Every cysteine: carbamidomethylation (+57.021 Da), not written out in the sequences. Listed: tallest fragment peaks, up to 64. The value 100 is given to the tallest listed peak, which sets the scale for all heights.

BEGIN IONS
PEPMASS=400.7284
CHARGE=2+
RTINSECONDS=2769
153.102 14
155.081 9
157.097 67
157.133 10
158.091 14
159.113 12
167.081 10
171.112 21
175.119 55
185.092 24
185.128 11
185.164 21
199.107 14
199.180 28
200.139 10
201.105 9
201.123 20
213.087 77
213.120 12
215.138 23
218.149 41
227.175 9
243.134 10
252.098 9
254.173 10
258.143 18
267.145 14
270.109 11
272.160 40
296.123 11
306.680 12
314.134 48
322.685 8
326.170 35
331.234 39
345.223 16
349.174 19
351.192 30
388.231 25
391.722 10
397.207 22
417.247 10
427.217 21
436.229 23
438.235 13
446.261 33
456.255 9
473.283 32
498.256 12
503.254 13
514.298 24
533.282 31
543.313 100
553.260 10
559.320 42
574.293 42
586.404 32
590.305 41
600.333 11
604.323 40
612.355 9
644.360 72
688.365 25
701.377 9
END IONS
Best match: GVTPDIAK
Confidence: fair, 65%
Other possibilities: GVTPDLAK [speculative, 30%]
Peak assignments under the best match:
- b2, 157.097
- y2-H2O, 200.139
- y2-NH3, 201.123
- y2, 218.149
- b3, 258.143
- y5^2, 272.160
- TPD-H2O internal, 296.123
- TPD internal, 314.134
- y6^2, 322.685
- PDI internal, 326.170
- y3, 331.234
- parent-H2O^2, 391.722
- PDIA internal, 397.207
- TPDI internal, 427.217
- y4, 446.261
- y5, 543.313
- y6, 644.360

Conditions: Species in the dataset: Alteromonas macleodii and Ruegeria pomeroyi DSS-3. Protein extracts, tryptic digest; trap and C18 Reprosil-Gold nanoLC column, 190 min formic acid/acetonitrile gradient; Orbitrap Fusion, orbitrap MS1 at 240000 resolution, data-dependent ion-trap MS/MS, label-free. The peptides result from digestion with trypsin. Instrument used: Orbitrap Fusion.